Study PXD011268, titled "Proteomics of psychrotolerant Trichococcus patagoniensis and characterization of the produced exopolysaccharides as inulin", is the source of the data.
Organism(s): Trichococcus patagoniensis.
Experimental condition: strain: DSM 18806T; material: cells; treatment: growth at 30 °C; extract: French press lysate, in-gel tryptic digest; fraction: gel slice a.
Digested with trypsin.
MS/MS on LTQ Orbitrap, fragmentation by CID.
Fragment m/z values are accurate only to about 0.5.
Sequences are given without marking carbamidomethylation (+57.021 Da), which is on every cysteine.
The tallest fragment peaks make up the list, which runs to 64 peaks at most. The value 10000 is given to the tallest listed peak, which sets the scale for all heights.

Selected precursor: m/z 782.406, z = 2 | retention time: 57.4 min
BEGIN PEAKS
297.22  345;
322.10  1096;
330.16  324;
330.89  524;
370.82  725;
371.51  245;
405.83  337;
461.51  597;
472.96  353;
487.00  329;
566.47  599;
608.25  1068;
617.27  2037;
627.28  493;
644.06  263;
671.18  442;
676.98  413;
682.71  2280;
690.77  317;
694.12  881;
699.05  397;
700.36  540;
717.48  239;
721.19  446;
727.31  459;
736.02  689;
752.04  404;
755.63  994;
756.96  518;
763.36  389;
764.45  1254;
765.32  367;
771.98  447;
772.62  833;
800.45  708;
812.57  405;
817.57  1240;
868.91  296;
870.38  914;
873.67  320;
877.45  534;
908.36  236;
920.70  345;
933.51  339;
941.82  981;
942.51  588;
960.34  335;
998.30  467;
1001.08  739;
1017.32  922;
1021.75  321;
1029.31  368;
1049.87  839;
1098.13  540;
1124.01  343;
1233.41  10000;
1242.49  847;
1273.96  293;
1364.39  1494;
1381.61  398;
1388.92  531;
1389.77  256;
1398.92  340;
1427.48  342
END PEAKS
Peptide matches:
#1 AQMPDTLLQMLFR, probability 99%
Calculated monoisotopic mass: 1562.7949 Da
Matched intensity: 47%
Bond coverage: 6 of 12
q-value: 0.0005
Taxon: Trichococcus patagoniensis
Order not fixed by the main ion series: A1-Q2, P4-T6, M10-L11, F12-R13
Labelled peaks: 322.10 (y2), 330.89 (b3), 608.25 (y10-H2O 2+), 617.27 (y10 2+), 627.28 (b6-NH3), 644.06 (b6), 682.71 (y11 2+), 694.12 (y5), 870.38 (b8), 998.30 (b9), 1233.41 (y10), 1242.49 (b11), 1364.39 (y11)